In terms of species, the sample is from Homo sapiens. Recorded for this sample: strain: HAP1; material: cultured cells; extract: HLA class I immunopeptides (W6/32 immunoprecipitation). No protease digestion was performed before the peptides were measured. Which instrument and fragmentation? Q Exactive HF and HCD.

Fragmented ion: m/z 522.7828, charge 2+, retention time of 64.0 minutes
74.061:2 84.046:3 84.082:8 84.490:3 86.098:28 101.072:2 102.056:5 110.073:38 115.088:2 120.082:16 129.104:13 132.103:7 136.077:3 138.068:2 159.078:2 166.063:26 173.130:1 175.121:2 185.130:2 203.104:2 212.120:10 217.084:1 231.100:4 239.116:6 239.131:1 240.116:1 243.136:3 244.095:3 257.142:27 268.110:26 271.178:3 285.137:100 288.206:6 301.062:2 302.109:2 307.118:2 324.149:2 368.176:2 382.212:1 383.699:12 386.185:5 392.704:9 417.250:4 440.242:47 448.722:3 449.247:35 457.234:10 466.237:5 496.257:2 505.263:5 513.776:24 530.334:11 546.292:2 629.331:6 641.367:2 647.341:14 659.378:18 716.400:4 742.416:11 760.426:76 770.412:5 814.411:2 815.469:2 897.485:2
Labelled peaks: {"y1": 132.103, "y2": 288.206, "y3": 417.250, "y4": 530.334, "y5": 659.378, "y6": 760.426, "y7": 897.485, "y7++": 449.247, "b2": 285.137, "b3": 386.185, "b7++": 457.234, "y2-NH3": 271.178, "y5-H2O": 641.367, "y6-H2O": 742.416, "y7-H2O++": 440.242, "b3-H2O": 368.176, "b7-NH3++": 448.722, "a2": 257.142, "prec-H2O++": 513.776, "internal-TE-CO": 203.104, "internal-TE": 231.100, "internal-HT": 239.116, "internal-EL": 243.136, "immonium T": 74.061, "immonium E-H2O": 84.046, "immonium L/I": 86.098, "immonium E": 102.056, "immonium H": 110.073, "immonium F": 120.082, "internal-HT isotope": 240.116}
Match: FHTELERL
Confidence: very high, 99%
Modifications: none
Calculated monoisotopic mass: 1043.5400 Da
Explained intensity: 73%
Bond coverage: 7 of 7
Protein match: 26S proteasome non-ATPase regulatory subunit 8 (PSMD8, P48556)
Taxon: Homo sapiens
Measured neutral mass: 1043.551 Da
Residues the ladder does not order: none